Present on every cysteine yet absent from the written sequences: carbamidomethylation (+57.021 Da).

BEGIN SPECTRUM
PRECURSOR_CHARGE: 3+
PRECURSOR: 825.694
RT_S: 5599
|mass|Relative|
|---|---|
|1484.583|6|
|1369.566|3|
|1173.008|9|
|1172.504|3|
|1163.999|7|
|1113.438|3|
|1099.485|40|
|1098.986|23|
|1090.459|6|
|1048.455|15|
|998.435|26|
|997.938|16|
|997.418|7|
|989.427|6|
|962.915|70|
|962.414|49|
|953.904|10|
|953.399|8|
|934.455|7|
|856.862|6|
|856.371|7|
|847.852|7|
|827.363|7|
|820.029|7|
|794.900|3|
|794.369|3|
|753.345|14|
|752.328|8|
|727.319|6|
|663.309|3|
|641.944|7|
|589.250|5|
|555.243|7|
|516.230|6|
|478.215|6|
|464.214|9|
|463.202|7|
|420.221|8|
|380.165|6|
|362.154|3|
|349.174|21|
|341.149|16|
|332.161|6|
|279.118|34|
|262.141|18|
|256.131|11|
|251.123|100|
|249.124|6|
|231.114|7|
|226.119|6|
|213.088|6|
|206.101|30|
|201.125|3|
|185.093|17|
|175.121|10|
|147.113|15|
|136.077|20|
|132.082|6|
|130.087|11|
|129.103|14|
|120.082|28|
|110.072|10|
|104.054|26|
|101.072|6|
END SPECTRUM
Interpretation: MFTTAPDQVDKEDEDFQESN[Deamidated]K
Estimated confidence: firm
Modifications: deamidation on N20
Calculated mass: 2474.0431 Da
Matched intensity: 78%
Bond coverage: 12 of 20
Protein: Ceruloplasmin (CP, P00450)
Protein positions: 599-619
Neutral mass: 2474.060 Da
Order not fixed by the main ion series: P6-D7, Q8-D13, E14-D15, F16-Q17
Labelled peaks: imm Q 101.072, imm M 104.054, imm F 120.082, y1-H2O 129.103, y1-NH3 130.087, y1 147.113, int(PD-CO) 185.093, int(PD) 213.088, int(FT-H2O) 231.114, int(FT) 249.124, a2 251.123, y2 262.141, b2 279.118, int(PDQ) 341.149, y3 349.174, b3-H2O 362.154, b3 380.165, b4-H2O 463.202, y4 478.215, int(PDQVD) 555.243, y5-NH3 589.250, y6 753.345, y14-NH3(2+) 847.852, y14(2+) 856.371, y16-H2O(2+) 953.399, y16-NH3(2+) 953.904, y16(2+) 962.414, y16(2+) M+1 962.915, y17-NH3(2+) 989.427, y8 997.418, y17(2+) 997.938, y17(2+) M+1 998.435, y18(2+) 1048.455, y19-NH3(2+) 1090.459, y19(2+) 1098.986, y19(2+) M+1 1099.485, y20-NH3(2+) 1163.999, y20(2+) 1172.504, y20(2+) M+1 1173.008

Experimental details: Organism(s): Homo sapiens. Enzyme used for proteolysis: trypsin. Fragmentation used: HCD.